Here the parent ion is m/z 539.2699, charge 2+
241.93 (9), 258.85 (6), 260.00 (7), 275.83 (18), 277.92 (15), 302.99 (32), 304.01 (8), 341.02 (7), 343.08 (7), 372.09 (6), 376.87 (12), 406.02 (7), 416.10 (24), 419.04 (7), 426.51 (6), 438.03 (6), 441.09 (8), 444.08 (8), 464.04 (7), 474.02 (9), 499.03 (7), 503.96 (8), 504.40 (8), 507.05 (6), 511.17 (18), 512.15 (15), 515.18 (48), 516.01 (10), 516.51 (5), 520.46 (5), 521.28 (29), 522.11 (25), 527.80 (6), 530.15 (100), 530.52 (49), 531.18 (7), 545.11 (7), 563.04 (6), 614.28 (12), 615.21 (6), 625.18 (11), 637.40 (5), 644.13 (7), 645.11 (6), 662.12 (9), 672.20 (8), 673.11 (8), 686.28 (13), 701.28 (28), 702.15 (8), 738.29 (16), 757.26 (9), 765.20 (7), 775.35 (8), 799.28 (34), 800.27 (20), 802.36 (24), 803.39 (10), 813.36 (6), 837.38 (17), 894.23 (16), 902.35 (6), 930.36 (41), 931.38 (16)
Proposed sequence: C[Carbamidomethyl]DTSVVLGAR, secure
Modifications: carbamidomethylation on C1; Molecular formula: C43H76N14O16S; Monoisotopic mass: 1076.5284 Da; Mass error: -3.0 ppm
Annotated peaks: 530.15 [parent-H2O²⁺], 515.18 [y5], 302.99 [y3], 701.28 [y7], 416.10 [y4], 802.36 [y8], 275.83 [b2], 614.28 [y6], 376.87 [b3], 803.39 [y8 iso1], 516.01 [y5 iso1], 757.26 [b7-H2O], 662.12 [b6], 702.15 [y7 iso1], 775.35 [b7], 464.04 [b4], 545.11 [b5-H2O], 644.13 [b6-H2O], 563.04 [b5], 615.21 [y6 iso1]

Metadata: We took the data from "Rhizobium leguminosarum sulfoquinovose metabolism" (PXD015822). Material from Rhizobium cf. leguminosarum was analysed. enzyme=trypsin. Instrument: LTQ Orbitrap Elite, CID. MS2 resolution: low (0.5 m/z tolerance).